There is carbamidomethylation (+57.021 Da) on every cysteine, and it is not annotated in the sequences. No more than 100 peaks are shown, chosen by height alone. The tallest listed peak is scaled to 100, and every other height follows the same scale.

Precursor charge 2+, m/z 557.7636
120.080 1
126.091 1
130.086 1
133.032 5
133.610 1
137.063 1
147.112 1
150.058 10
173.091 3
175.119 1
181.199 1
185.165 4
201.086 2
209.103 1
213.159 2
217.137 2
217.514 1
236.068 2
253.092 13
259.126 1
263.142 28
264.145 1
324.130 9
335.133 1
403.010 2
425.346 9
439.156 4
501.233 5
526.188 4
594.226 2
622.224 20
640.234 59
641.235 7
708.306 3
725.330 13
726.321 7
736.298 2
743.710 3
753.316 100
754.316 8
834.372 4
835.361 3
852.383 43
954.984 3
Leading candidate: DHADSNIVIM
Match confidence: secure, 99%
PTMs: none
Elemental formula: C46H75N13O17S
Calculated mass: 1113.5125 Da
Precursor error: +0.2 ppm
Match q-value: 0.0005
Specificity: one end was not made by the enzyme
Identified fragments:
150.058	y1
263.142	y2
253.092	b2
324.130	b3
439.156	b4
526.188	b5
640.234	b6
753.316	b7
852.383	b8
622.224	b6-H2O
834.372	b8-H2O
835.361	b8-NH3
185.165	internal-IV-CO
209.103	internal-HA
213.159	internal-IV
264.145	y2 13C
641.235	b6 13C
754.316	b7 13C

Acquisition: The study covers Homo sapiens and Mus musculus. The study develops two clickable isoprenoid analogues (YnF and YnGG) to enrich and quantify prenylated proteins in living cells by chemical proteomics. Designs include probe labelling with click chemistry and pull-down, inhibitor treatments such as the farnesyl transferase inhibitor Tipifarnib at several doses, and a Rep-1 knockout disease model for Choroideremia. Protein digestion was performed with trypsin. Measured on Q Exactive.